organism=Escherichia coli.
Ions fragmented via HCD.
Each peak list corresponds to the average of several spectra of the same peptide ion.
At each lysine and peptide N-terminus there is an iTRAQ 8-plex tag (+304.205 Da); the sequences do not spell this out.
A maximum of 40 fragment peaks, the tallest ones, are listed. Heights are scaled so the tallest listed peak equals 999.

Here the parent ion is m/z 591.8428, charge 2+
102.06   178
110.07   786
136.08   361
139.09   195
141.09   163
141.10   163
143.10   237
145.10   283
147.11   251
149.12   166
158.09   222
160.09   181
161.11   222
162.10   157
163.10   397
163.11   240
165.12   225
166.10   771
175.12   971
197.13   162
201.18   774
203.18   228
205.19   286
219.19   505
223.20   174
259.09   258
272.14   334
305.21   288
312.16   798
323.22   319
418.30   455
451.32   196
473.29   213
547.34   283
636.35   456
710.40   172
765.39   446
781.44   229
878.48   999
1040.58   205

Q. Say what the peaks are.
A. {"102.06": "E immonium", "136.08": "Y immonium", "158.09": "y1-NH3", "175.12": "y1", "272.14": "y2-NH3", "305.21": "cleaved tag", "418.30": "b1", "473.29": "y4", "547.34": "b2", "636.35": "y5", "710.40": "b3", "765.39": "y6", "781.44": "b4"}

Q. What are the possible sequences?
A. IEYAINR (confident, 99%)

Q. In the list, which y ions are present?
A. y1, y4, y5 and y6.

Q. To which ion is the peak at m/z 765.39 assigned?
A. The m/z 765.39 peak is y6, meaning the last 6 residues (EYAINR), charge 1+.